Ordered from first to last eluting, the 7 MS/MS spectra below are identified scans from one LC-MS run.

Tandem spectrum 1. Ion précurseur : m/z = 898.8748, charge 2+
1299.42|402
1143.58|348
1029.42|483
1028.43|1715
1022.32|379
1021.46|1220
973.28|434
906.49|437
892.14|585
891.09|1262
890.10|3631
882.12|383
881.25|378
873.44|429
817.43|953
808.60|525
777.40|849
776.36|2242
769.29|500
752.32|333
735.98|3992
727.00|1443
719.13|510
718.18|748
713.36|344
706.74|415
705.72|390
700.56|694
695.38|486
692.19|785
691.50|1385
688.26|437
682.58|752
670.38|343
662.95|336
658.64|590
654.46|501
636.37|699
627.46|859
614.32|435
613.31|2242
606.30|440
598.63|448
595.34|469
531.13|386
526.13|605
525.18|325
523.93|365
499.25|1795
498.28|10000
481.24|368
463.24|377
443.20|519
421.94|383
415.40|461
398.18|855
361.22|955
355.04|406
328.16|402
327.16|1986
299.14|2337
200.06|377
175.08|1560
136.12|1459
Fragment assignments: 175.08 is y1, 361.22 is y2, 498.28 is y3, 613.31 is y4, 776.36 is y5, 1028.43 is y7, 1143.58 is y8, 735.98 is y11^2, 817.43 is y12^2, 327.16 is b2, 398.18 is b3, 526.13 is b4, 769.29 is b6, 906.49 is b7, 1021.46 is b8, 1299.42 is b10, 481.24 is y3-NH3, 595.34 is y4-H2O, 873.44 is y6-H2O, 627.46 is y9-H2O^2, 691.50 is y10-H2O^2, 727.00 is y11-H2O^2, 752.32 is b6-NH3, 299.14 is a2, 890.10 is precursor-H2O^2, 499.25 is y3+i, 614.32 is y4+i, 777.40 is y5+i, 1022.32 is b8+i, 1029.42 is y7+i
Peptide: YYAQQDHDYN(deam)HWR
Reliability: 99%
Monoisotopic mass: 1795.7339 Da

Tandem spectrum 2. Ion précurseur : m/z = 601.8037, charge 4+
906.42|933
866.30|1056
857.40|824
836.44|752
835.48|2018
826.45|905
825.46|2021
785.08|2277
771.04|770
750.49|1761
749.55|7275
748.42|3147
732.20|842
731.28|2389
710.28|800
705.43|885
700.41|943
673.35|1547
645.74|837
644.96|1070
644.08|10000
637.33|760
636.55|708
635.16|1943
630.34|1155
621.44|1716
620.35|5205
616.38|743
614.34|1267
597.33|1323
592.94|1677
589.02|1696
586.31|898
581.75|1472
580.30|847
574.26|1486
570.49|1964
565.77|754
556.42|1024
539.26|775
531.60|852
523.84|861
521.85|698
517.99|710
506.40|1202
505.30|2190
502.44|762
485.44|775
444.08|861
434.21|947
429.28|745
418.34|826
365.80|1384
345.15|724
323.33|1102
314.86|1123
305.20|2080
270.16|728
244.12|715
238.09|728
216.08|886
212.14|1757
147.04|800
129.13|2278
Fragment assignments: 147.04 is y1, 305.20 is y3, 434.21 is y4, 505.30 is y5, 620.35 is y6, 748.42 is y7, 835.48 is y8, 906.42 is y9, 866.30 is y16^2, 345.15 is b3, 574.26 is b5, 673.35 is b6, 570.49 is b10^2, 644.08 is b11^2, 749.55 is b13^2, 785.08 is b14^2, 129.13 is y1-H2O, 429.28 is b4-NH3, 418.34 is y8^2 or a4, 597.33 is precursor-H2O^4, 621.44 is y6+i, 836.44 is y8+i
Peptide: TDKTQVPNRVFPNASQDAESAK selected as M+1
Reliability: 98%
Monoisotopic mass: 2402.1826 Da

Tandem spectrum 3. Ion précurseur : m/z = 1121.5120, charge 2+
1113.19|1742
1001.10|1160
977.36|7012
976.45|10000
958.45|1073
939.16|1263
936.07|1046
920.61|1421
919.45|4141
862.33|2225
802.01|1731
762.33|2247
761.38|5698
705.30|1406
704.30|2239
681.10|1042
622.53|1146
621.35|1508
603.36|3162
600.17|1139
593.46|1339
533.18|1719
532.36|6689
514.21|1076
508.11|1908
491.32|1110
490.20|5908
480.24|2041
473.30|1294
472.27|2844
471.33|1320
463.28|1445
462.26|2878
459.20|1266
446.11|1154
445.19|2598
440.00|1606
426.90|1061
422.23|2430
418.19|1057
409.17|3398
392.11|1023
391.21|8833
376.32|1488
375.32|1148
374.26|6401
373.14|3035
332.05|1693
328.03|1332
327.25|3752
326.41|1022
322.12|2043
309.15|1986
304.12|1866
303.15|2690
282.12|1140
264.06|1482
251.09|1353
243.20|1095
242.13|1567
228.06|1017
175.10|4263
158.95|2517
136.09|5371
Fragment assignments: 175.10 is y1, 303.15 is y2, 374.26 is y3, 445.19 is y4, 532.36 is y5, 704.30 is y7, 761.38 is y8, 862.33 is y9, 919.45 is y10, 976.45 is y11, 322.12 is b3, 409.17 is b4, 508.11 is b5, 621.35 is b6, 958.45 is y11-H2O, 391.21 is b4-H2O, 490.20 is b5-H2O, 603.36 is b6-H2O, 480.24 is a5, 136.09 is immonium Y, 375.32 is y3+i, 392.11 is b4-H2O+i, 491.32 is b5-H2O+i, 533.18 is y5+i, 762.33 is y8+i, 920.61 is y10+i, 977.36 is y11+i
Peptide: SAYSVLQNDTWGGTGGDSAAQR selected as M+1
Reliability: 95%
Monoisotopic mass: 2240.0094 Da

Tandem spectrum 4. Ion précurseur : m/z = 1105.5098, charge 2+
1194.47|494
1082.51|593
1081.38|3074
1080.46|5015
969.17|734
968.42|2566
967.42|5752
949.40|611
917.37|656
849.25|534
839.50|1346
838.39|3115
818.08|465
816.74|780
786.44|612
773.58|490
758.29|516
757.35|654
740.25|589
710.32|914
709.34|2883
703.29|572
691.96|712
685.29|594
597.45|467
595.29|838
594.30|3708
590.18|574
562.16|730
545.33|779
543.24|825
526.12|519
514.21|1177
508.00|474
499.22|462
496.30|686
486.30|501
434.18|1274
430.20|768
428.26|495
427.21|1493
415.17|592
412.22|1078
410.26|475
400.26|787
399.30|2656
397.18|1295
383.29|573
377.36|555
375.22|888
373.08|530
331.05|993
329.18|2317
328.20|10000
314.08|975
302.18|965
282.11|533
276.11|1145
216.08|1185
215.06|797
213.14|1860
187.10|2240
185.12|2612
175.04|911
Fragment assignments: 175.04 is y1, 276.11 is y2, 377.36 is y3, 434.18 is y4, 594.30 is y5, 709.34 is y6, 838.39 is y7, 967.42 is y8, 1080.46 is y9, 597.45 is y10^2, 213.14 is b2, 328.20 is b3, 427.21 is b4, 514.21 is b5, 757.35 is b7, 917.37 is b8, 949.40 is y8-H2O, 410.26 is b4-NH3, 496.30 is b5-H2O, 740.25 is b7-NH3, 185.12 is a2, 399.30 is a4, 486.30 is a5, 428.26 is b4+i, 595.29 is y5+i, 710.32 is y6+i, 839.50 is y7+i, 968.42 is y8+i, 1081.38 is y9+i
Peptide: LVDVSQDC(cam)VIIEEDC(cam)GTTR selected as M+1
Reliability: 99%
Monoisotopic mass: 2208.0038 Da

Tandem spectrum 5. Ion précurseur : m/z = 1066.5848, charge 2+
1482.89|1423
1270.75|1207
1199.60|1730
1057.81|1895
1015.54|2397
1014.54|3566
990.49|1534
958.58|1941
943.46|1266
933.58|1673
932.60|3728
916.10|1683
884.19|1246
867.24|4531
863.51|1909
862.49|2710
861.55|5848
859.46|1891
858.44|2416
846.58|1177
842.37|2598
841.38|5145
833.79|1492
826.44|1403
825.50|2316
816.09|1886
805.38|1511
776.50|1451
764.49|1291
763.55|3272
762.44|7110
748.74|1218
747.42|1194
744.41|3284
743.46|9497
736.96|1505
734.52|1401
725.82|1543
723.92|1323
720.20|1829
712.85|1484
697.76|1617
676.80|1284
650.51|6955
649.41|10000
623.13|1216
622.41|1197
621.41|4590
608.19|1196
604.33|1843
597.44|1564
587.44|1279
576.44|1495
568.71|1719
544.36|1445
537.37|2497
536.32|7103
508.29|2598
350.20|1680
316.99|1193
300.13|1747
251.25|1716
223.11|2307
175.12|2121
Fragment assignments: 175.12 is y1, 587.44 is y6, 743.46 is y8, 858.44 is y9, 1014.54 is y11, 1199.60 is y13, 1270.75 is y14, 1482.89 is y16, 867.24 is y18^2, 300.13 is b3, 536.32 is b5, 649.41 is b6, 762.44 is b7, 861.55 is b8, 932.60 is b9, 508.29 is a5, 621.41 is a6, 734.52 is a7, 537.37 is b5+i, 744.41 is y8+i, 763.55 is b7+i, 862.49 is b8+i, 933.58 is b9+i, 1015.54 is y11+i
Peptide: LGEVHLIVAGQGVDGVAQAAAR selected as M+1
Reliability: 99%
Monoisotopic mass: 2130.1546 Da

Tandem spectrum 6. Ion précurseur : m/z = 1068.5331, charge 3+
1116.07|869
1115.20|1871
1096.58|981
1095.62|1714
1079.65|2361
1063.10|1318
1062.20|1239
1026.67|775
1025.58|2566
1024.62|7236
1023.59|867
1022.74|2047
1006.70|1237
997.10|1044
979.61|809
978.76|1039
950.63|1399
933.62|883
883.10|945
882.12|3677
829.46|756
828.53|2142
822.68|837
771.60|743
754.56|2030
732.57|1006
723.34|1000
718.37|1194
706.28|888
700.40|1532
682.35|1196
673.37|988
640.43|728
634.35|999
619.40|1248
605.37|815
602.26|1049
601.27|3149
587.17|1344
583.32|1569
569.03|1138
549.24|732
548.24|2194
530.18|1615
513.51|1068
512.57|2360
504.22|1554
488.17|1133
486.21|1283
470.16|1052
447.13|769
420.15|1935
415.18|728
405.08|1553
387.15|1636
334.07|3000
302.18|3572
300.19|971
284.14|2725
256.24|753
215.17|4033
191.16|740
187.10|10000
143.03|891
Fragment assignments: 420.15 is y3, 634.35 is y5, 771.60 is y6, 828.53 is y7, 1024.62 is y9, 1095.62 is y10, 640.43 is y12^2, 882.12 is y17^2, 950.63 is y18^2, 1022.74 is y20^2, 682.35 is y20^3, 1079.65 is y21^2, 1115.20 is y22^2, 997.10 is y29^3, 215.17 is b2, 302.18 is b3, 548.24 is b5, 619.40 is b6, 718.37 is b7, 284.14 is b3-H2O, 415.18 is b4-H2O, 530.18 is b5-H2O, 601.27 is b6-H2O, 700.40 is b7-H2O, 187.10 is a2, 1062.20 is precursor-H2O^3, 549.24 is b5+i, 602.26 is b6-H2O+i, 1025.58 is y9+i, 1096.58 is y10+i
Peptide: TLSMDAVQQANSGHPGTPMALAPVGHTIWSK selected as M+1
Reliability: 98%
Monoisotopic mass: 3201.5699 Da

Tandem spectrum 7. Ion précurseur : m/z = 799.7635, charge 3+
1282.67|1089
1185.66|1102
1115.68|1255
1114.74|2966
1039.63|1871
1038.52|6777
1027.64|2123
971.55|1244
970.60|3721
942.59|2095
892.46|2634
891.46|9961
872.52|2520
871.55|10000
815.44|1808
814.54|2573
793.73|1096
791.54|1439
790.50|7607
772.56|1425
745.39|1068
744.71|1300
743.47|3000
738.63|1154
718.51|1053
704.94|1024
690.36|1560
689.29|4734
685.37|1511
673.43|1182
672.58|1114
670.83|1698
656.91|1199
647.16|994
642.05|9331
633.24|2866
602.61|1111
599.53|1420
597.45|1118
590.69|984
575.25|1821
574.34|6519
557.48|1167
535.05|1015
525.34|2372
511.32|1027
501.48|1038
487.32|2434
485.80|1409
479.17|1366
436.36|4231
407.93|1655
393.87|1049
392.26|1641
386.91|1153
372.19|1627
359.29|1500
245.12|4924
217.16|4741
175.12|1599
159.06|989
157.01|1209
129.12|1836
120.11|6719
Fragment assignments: 175.12 is y1, 359.29 is y3, 487.32 is y5, 574.34 is y6, 689.29 is y7, 790.50 is y8, 891.46 is y9, 1038.52 is y10, 1185.66 is y11, 1282.67 is y12, 642.05 is y12^2, 685.37 is y13^2, 525.34 is b5, 672.58 is b6, 743.47 is b7, 372.19 is b7^2, 814.54 is b8, 407.93 is b8^2, 871.55 is b9, 436.36 is b9^2, 970.60 is b10, 485.80 is b10^2, 1027.64 is b11, 1114.74 is b12, 704.94 is y14-H2O^2, 597.45 is b13-H2O^2, 942.59 is a10, 793.73 is precursor-H2O^3, 120.11 is immonium F, 575.25 is y6+i, 690.36 is y7+i, 791.54 is y8+i, 872.52 is b9+i, 892.46 is y9+i, 971.55 is b10+i, 1039.63 is y10+i, 1115.68 is b12+i
Peptide: GRVVIFAAGVGSPFFTTDSGAALR selected as M+1
Reliability: 99%
Monoisotopic mass: 2395.2648 Da

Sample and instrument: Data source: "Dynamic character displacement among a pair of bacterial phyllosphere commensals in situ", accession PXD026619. Species listed for the study: Rhizobium sp. Leaf68 and Sphingomonas sp. Leaf257. enzyme=trypsin. Mass spectrometer: Orbitrap Fusion. Fragmentation method: HCD. Fragments were measured at unit resolution, so match them within 0.5 m/z.